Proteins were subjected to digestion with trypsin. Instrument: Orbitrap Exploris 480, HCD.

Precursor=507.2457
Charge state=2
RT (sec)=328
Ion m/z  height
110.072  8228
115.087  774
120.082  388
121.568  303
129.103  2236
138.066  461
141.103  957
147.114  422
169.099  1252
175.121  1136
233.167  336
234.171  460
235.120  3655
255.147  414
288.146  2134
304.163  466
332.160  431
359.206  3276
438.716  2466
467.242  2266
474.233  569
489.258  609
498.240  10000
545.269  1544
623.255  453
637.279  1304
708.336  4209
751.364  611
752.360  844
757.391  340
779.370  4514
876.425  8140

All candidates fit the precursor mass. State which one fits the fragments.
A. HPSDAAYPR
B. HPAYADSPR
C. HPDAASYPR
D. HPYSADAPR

Best fit: B
The counts of b and y ions that match are 5 for A, 9 for B, 5 for C and 5 for D.

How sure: 99%
Fragment assignments: 498.240 (prec-H2O++); 110.072 (imm. H); 876.425 (y8); 779.370 (y7); 708.336 (y6); 235.120 (b2); 359.206 (y3); 438.716 (y8++); 288.146 (b3-H2O); 545.269 (y5); 637.279 (b6-H2O); 169.099 (PA internal); 175.121 (y1); 141.103 (PA-CO internal); 474.233 (y4); 332.160 (PAY internal); 255.147 (y2-NH3)